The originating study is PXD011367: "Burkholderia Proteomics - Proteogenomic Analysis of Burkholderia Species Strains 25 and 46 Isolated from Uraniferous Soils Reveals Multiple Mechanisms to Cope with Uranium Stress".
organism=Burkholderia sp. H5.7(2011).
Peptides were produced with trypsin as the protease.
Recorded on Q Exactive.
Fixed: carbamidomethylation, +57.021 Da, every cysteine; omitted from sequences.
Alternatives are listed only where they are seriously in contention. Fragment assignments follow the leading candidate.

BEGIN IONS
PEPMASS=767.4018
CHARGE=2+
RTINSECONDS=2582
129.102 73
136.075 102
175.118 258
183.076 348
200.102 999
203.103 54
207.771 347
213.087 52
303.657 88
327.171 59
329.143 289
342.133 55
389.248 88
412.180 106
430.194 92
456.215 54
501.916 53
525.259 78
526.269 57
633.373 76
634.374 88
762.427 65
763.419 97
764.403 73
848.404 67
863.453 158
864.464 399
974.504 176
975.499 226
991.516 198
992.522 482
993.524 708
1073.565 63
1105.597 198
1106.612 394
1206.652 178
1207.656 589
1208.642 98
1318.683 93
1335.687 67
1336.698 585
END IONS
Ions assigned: 175.118 [y1], 183.076 [b2-NH3], 200.102 [b2], 329.143 [b3], 389.248 [y3], 412.180 [b4-H2O], 430.194 [b4], 525.259 [b5-H2O], 633.373 [y5], 762.427 [y6], 863.453 [y7], 974.504 [y8-NH3], 991.516 [y8]
Sequences that fit:
1. AQETIQTELMTIR 0.99
Mods: none; Formula: C64H112N18O23S; Calculated monoisotopic mass: 1532.7868 Da; Precursor error: +1.4 ppm; Intensity explained: 35%; Cleavages seen: 9 of 12; Measured neutral mass: 1532.789 Da; Order taken from the database: A1-Q2, L9-M10, T11-I12